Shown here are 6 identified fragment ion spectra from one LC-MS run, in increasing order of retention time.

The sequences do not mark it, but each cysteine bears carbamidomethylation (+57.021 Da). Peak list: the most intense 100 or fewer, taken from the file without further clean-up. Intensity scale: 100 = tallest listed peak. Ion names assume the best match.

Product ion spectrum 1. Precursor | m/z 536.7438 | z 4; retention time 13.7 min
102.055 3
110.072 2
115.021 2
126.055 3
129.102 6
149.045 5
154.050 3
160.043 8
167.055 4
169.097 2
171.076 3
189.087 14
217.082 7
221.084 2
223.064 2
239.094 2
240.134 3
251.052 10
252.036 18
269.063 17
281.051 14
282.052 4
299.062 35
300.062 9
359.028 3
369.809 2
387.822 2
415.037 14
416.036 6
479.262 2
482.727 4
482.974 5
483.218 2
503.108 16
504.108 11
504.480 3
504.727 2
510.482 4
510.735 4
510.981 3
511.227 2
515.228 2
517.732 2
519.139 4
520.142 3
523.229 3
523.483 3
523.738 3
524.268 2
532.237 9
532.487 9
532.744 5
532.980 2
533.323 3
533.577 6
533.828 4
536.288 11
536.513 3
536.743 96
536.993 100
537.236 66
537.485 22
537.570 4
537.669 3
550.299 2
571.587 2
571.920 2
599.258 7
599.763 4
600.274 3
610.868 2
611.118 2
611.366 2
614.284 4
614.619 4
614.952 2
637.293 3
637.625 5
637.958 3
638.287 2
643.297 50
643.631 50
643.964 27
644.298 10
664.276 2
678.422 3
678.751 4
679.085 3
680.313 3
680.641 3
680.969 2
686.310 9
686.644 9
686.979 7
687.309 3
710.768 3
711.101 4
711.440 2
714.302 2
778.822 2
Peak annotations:
102.055 → imm(E)
189.087 → a2+
217.082 → b2+
482.727 → y15++++
482.974 → y15++++ iso1
517.732 → y8++
532.237 → precursor-H2O++++
532.487 → precursor-NH3++++
536.743 → precursor++++
536.993 → precursor++++ iso1
571.587 → y13+++
571.920 → y13+++ iso1
599.258 → y9++
599.763 → y9++ iso1
614.284 → y14+++
614.619 → y14+++ iso1
614.952 → y14+++ iso2
643.297 → y15+++
643.631 → y15+++ iso1
643.964 → y15+++ iso2
644.298 → y15+++ iso3
686.310 → y16+++
686.644 → y16+++ iso1
686.979 → y16+++ iso2
687.309 → y16+++ iso3
714.302 → y11++
778.822 → y12++
Leading candidate: SESKRETEYGPCRREME, confident, 99%
Calculated monoisotopic mass: 2142.9423 Da
Order not shown by the fragments: T7-E8, G10-E17

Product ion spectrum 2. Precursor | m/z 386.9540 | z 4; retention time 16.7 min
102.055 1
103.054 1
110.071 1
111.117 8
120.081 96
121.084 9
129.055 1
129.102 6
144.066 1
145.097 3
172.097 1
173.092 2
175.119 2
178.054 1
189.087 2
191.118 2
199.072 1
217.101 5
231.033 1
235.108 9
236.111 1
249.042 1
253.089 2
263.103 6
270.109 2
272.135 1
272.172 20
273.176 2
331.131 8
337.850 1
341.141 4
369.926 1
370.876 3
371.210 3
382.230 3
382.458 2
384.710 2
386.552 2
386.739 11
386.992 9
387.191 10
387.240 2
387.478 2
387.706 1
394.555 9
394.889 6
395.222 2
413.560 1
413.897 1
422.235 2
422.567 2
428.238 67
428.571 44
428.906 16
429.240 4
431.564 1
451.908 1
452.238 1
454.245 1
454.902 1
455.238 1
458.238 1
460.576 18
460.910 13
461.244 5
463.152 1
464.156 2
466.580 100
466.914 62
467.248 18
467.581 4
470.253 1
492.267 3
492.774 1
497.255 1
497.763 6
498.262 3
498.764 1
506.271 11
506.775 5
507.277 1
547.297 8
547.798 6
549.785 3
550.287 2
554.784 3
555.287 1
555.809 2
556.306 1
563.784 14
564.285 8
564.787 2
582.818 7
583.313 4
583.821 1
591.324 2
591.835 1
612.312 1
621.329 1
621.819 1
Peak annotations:
102.055 → imm(E)
120.081 → imm(F)
121.084 → imm(F) iso1
145.097 → TA-CO internal
173.092 → TA internal
175.119 → y1+
235.108 → a2+
236.111 → a2+ iso1
263.103 → b2+
272.172 → y2+
273.176 → y2+ iso1
337.850 → y9+++
370.876 → y10+++
371.210 → y10+++ iso1
384.710 → y7++
394.555 → y11+++
394.889 → y11+++ iso1
395.222 → y11+++ iso2
428.238 → y12+++
428.571 → y12+++ iso1
428.906 → y12+++ iso2
429.240 → y12+++ iso3
454.245 → y8-NH3++
458.238 → y4+
466.580 → y13+++
466.914 → y13+++ iso1
467.248 → y13+++ iso2
467.581 → y13+++ iso3
497.763 → y9-NH3++
498.262 → y9-NH3++ iso1
498.764 → y9-NH3++ iso2
506.271 → y9++
506.775 → y9++ iso1
507.277 → y9++ iso2
547.297 → y10-NH3++
547.798 → y10-NH3++ iso1
555.809 → y10++
556.306 → y10++ iso1
582.818 → y11-NH3++
591.324 → y11++
Leading candidate: FDTAVSRPGRGEPR, confident, 99%
Calculated monoisotopic mass: 1543.7855 Da
Order not shown by the fragments: S6-R7, P8-R10, G11-E12

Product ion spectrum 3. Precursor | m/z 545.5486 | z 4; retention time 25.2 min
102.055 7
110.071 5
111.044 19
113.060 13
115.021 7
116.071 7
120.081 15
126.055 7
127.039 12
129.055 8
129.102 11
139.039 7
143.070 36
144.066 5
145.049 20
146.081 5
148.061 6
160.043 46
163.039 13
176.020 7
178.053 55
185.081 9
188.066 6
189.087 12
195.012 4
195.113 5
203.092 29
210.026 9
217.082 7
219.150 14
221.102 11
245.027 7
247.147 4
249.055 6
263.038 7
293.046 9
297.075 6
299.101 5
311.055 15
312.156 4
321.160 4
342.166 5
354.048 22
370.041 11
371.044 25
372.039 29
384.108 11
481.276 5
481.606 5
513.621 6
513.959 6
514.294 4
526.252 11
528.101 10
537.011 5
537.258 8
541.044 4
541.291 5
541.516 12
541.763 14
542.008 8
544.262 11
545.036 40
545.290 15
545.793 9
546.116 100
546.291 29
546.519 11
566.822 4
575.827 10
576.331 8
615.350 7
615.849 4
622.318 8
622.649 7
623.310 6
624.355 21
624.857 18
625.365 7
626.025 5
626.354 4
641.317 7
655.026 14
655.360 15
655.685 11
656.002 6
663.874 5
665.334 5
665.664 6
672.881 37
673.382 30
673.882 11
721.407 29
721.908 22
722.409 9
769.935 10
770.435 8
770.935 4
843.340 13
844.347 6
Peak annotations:
102.055 → a1+
116.071 → y1+
342.166 → y3+
481.276 → y13+++
481.606 → y13+++ iso1
513.621 → y14+++
513.959 → y14+++ iso1
514.294 → y14+++ iso2
526.252 → b5-H2O+
541.044 → precursor-H2O++++
541.291 → precursor-NH3++++
566.822 → y10-H2O++
575.827 → y10++
576.331 → y10++ iso1
615.350 → y11-H2O++
615.849 → y11-H2O++ iso1
623.310 → b6-H2O+
624.355 → y11++
624.857 → y11++ iso1
641.317 → b6+
663.874 → y12-H2O++
672.881 → y12++
673.382 → y12++ iso1
673.882 → y12++ iso2
721.407 → y13++
721.908 → y13++ iso1
722.409 → y13++ iso2
769.935 → y14++
770.435 → y14++ iso1
770.935 → y14++ iso2
Leading candidate: EEIATPPPPPPPKKETKPEP, fairly confident, 90%
Calculated monoisotopic mass: 2178.1572 Da
Order not shown by the fragments: E1-P6, P11-K17, P18-E19

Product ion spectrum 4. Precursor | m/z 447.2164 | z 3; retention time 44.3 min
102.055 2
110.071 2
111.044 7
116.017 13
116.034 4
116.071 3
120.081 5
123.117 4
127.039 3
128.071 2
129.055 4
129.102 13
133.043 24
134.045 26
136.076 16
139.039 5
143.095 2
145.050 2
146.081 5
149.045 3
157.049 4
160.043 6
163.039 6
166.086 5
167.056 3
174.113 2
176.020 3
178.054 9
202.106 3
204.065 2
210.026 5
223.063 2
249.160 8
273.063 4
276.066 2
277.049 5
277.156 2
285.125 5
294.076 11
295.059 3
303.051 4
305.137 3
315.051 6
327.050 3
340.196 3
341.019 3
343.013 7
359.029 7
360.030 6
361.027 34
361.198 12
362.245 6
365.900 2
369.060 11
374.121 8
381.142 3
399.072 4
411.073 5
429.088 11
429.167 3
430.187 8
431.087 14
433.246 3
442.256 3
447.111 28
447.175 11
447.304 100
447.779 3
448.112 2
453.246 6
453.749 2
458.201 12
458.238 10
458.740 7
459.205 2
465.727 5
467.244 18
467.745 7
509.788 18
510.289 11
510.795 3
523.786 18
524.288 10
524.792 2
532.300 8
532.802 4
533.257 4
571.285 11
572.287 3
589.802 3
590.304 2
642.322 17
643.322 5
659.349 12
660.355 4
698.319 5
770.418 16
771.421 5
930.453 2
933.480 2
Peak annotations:
116.034 → y1-H2O+
133.043 → imm(C(cam))
134.045 → y1+
136.076 → imm(Y)
276.066 → y2-H2O+
294.076 → y2+
458.201 → b4+
458.238 → b8-H2O++
458.740 → b8-H2O++ iso1
459.205 → b4+ iso1
467.244 → b8++
467.745 → b8++ iso1
523.786 → b9++
524.288 → b9++ iso1
524.792 → b9++ iso2
571.285 → b5+
572.287 → b5+ iso1
642.322 → b6+
643.322 → b6+ iso1
698.319 → y5+
770.418 → b7+
771.421 → b7+ iso1
933.480 → b8+
Leading candidate: DRADLAKYICD, confident, 99%
Calculated monoisotopic mass: 1338.6238 Da
Order not shown by the fragments: D1-D4

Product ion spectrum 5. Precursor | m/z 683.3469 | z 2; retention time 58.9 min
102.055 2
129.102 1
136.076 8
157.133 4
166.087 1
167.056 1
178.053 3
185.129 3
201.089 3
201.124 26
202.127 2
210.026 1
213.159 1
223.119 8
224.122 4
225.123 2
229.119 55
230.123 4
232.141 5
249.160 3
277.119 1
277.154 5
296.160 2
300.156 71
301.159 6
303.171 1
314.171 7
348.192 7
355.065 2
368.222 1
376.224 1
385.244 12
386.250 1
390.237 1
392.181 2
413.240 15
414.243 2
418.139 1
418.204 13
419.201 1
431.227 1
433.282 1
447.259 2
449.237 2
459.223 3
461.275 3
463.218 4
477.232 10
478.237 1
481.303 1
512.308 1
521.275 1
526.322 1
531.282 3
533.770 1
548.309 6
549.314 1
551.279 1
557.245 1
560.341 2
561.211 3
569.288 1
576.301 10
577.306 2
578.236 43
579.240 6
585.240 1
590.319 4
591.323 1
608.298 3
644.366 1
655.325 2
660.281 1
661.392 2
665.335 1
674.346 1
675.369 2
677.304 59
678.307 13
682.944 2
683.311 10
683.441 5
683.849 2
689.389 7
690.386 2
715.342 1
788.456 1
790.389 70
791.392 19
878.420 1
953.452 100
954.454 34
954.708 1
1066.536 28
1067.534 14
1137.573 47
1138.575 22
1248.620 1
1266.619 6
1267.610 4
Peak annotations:
102.055 → imm(E)
136.076 → imm(Y)
157.133 → AL-CO internal
185.129 → AL internal
201.089 → EA internal
201.124 → a2+
202.127 → a2+ iso1
213.159 → LV internal
229.119 → b2+
230.123 → b2+ iso1
232.141 → y2+
249.160 → LY-CO internal
277.154 → LY internal
296.160 → EAL-H2O internal
300.156 → b3+
301.159 → b3+ iso1
314.171 → EAL internal
348.192 → ALY internal
376.224 → YLV internal
385.244 → a4+
386.250 → a4+ iso1
390.237 → LYL internal
413.240 → b4+
414.243 → b4+ iso1
418.204 → y4+
461.275 → ALYL internal
477.232 → y8++
533.770 → y9++
548.309 → a5+
549.314 → a5+ iso1
561.211 → y5-NH3+
569.288 → y10++
576.301 → b5+
577.306 → b5+ iso1
578.236 → y5+
579.240 → y5+ iso1
660.281 → y6-NH3+
661.392 → a6+
674.346 → precursor-H2O++
677.304 → y6+
678.307 → y6+ iso1
689.389 → b6+
788.456 → b7+
790.389 → y7+
791.392 → y7+ iso1
953.452 → y8+
954.454 → y8+ iso1
1066.536 → y9+
1067.534 → y9+ iso1
1137.573 → y10+
1138.575 → y10+ iso1
1266.619 → y11+
Leading candidate: VEALYLVCGERG, confident, 99%
Calculated monoisotopic mass: 1364.6758 Da
Order not shown by the fragments: G9-E10, R11-G12

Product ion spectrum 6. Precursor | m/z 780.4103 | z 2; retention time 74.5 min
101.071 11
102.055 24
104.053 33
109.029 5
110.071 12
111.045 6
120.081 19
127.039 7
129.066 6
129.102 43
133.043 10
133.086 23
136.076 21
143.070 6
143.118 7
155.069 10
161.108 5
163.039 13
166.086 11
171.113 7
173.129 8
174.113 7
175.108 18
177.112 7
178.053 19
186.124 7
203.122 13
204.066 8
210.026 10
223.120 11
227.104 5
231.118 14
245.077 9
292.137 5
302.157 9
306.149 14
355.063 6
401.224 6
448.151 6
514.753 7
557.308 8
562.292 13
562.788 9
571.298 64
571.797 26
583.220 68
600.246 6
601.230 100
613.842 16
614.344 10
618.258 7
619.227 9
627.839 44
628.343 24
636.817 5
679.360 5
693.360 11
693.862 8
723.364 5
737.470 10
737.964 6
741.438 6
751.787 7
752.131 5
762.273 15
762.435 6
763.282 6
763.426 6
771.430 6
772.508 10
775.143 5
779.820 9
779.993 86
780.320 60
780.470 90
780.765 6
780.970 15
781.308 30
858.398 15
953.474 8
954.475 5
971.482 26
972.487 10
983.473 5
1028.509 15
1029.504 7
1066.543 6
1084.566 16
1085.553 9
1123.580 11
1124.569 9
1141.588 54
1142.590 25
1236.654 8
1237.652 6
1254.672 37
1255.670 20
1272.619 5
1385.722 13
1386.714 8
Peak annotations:
102.055 → a1+
104.053 → imm(M)
175.108 → y2+
245.077 → b2+
306.149 → y3+
401.224 → y4-H2O+
562.292 → b12-H2O++
571.298 → b12++
571.797 → b12++ iso1
627.839 → b13++
628.343 → b13++ iso1
693.360 → b14++
693.862 → b14++ iso1
858.398 → b9+
953.474 → b10-H2O+
954.475 → b10-H2O+ iso1
971.482 → b10+
972.487 → b10+ iso1
1084.566 → b11+
1123.580 → b12-H2O+
1124.569 → b12-NH3+
1141.588 → b12+
1142.590 → b12+ iso1
1236.654 → b13-H2O+
1237.652 → b13-H2O+ iso1
1254.672 → b13+
1255.670 → b13+ iso1
1385.722 → b14+
1386.714 → b14+ iso1
Leading candidate: EDVGSNKGAIIGLMVG, fairly confident, 90%
Calculated monoisotopic mass: 1558.8025 Da
Order not shown by the fragments: E1-D2, V3-A9, V15-G16

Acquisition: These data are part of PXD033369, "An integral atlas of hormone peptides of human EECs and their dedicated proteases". The sample was obtained from Homo sapiens. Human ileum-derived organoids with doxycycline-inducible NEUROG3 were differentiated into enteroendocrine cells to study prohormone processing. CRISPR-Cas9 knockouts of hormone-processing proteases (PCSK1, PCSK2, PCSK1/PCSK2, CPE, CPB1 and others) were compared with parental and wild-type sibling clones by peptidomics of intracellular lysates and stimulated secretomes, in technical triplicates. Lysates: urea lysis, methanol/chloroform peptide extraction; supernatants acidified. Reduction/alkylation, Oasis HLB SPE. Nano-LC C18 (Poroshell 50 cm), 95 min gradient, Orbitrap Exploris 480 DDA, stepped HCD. Recorded for this sample: genotype: CPE knockout. Enzyme field: none; sample not digested. The measurements were made on Orbitrap Exploris 480.